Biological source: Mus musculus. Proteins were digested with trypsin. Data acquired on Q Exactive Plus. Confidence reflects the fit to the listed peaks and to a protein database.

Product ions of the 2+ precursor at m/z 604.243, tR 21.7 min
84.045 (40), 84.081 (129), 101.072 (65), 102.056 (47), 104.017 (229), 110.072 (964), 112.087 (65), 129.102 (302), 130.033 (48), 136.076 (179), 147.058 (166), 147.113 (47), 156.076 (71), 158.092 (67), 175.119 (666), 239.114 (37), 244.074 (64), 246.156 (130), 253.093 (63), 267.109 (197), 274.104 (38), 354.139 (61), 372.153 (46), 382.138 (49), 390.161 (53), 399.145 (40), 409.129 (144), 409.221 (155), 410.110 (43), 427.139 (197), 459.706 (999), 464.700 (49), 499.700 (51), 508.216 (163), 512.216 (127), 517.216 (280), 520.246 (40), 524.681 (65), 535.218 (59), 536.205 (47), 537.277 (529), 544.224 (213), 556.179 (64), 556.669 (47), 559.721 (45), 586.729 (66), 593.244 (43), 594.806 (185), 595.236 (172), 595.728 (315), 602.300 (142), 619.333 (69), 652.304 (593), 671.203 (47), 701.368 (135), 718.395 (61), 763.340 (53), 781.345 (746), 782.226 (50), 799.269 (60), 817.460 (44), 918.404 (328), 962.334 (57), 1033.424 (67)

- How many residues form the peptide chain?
  Residues: 9.

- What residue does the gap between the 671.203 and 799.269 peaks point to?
  The gap amounts to 128.066; the matching residue is glutamine (Q) at residue mass 128.059.

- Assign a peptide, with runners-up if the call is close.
  - C(+71.04)DHEDQYAR (confidence 90%)

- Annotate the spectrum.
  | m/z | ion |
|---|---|
| 175.12 | y(1) |
| 246.16 | y(2) |
| 409.22 | y(3) |
| 537.28 | y(4) |
| 652.30 | y(5) |
| 781.35 | y(6) |
| 918.40 | y(7) |
| 459.71 | y(7)(2+) |
| 1033.42 | y(8) |
| 517.22 | y(8)(2+) |
| 427.14 | b(3) |
| 556.18 | b(4) |
| 671.20 | b(5) |
| 799.27 | b(6) |
| 962.33 | b(7) |
| 158.09 | y(1)-NH3 |
| 520.25 | y(4)-NH3 |
| 763.34 | y(6)-H2O |
| 508.22 | y(8)-H2O(2+) |
| 409.13 | b(3)-H2O |
| 147.06 | a(1) |
| 399.15 | a(3) |
| 595.24 | precursor-H2O(2+) |
| 595.73 | precursor-NH3(2+) |
| 239.11 | internal-HE-CO |
| 253.09 | internal-DH |
| 267.11 | internal-HE |
| 382.14 | internal-DHE |
| 84.05 | immonium E-H2O |
| 101.07 | immonium Q |
| 102.06 | immonium E |
| 110.07 | immonium H |
| 112.09 | immonium R-NH3 |
| 136.08 | immonium Y |

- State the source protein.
  Fermitin family homolog 1 (Fermt1, P59113), residues 455 to 463.